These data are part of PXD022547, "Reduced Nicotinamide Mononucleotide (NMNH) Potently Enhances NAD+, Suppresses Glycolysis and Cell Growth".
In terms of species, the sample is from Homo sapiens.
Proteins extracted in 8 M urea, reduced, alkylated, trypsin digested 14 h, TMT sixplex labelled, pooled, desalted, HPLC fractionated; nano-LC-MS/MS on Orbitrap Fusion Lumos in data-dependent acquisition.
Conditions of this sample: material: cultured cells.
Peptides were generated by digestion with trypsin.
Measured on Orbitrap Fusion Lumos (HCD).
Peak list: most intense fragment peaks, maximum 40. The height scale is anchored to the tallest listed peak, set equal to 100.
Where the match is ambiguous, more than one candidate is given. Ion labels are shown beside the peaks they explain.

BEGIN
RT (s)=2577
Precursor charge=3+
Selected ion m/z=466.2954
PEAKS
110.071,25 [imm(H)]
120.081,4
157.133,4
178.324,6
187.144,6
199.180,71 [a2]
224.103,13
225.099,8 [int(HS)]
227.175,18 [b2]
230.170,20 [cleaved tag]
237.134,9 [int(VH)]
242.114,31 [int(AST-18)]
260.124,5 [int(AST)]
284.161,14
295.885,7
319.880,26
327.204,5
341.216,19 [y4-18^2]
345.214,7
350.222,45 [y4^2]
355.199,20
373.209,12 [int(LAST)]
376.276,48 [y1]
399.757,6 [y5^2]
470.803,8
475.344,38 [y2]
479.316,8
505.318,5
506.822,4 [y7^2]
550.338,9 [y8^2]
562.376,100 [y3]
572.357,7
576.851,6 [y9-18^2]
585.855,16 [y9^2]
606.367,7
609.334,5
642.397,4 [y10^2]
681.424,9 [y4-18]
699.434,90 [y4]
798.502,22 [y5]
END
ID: LLASTLVHSVK(+229.16)
Probability: 99%
Modified residues: a TMT 6/10/11-plex tag on K11; Chemical formula: C61[13C]4H114N15[15N]O17; Explained intensity: 80%; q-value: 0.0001; Protein: Bcl-2-associated transcription factor 1 (BCLAF1, Q9NYF8); Protein's organism: Homo sapiens; Neutral mass: 1395.864 Da; Residues whose order the peaks leave open: T5-L6